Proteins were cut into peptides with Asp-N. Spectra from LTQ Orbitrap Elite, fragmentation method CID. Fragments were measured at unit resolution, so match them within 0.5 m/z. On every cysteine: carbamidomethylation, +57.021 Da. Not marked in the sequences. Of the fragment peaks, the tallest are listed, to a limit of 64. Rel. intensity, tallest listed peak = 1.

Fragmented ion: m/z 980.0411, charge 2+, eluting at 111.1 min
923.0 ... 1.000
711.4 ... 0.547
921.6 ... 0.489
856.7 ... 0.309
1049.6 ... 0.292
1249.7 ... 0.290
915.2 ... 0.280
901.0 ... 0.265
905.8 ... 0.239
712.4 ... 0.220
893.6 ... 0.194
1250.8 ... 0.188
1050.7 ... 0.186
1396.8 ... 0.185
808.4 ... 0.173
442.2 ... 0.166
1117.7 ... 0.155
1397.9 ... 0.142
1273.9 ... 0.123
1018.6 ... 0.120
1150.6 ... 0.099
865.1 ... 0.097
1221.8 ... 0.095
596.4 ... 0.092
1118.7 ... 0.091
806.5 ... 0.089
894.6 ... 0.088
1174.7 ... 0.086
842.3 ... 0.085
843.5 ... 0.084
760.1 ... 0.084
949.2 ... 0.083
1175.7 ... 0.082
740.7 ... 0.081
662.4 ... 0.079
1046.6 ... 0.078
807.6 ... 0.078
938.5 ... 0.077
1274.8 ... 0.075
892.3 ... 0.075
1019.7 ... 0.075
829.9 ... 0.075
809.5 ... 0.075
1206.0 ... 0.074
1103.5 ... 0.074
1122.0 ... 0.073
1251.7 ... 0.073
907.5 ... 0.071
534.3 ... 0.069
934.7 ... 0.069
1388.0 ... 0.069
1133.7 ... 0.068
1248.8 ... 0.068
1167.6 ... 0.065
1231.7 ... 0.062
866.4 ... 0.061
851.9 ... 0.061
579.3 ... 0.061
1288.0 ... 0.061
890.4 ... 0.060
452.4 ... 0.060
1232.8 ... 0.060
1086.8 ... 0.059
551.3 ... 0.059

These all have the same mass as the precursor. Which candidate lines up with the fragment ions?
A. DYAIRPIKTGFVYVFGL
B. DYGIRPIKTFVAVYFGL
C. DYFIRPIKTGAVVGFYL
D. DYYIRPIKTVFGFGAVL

(D)
b and y ion matches: 2 for A, 2 for B, 4 for C and 11 for D.

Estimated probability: 99%
Annotated peaks: 442.2 b3; 711.4 b5; 712.4 b5 13C; 808.4 b6; 865.1 b15 2+; 893.6 a7; 921.6 b7; 1049.6 b8; 1050.7 b8 13C; 1150.6 b9; 1248.8 y12; 1249.7 b10; 1250.8 b10 13C; 1396.8 b11; 1397.9 b11 13C